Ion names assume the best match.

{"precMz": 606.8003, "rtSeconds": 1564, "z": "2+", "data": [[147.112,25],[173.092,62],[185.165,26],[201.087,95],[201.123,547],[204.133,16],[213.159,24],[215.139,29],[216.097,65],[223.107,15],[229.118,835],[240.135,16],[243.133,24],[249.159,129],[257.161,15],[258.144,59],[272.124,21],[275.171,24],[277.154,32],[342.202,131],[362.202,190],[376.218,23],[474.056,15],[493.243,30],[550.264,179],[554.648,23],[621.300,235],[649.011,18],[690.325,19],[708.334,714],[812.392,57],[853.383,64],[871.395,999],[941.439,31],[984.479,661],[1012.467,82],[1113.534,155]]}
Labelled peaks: no assignments
Candidate: no reliable match

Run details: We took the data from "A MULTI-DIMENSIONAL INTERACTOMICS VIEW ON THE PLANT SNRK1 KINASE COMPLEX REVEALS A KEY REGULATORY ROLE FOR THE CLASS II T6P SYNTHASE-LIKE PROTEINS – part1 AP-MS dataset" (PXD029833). Material from Arabidopsis thaliana was analysed. The peptides result from digestion with trypsin.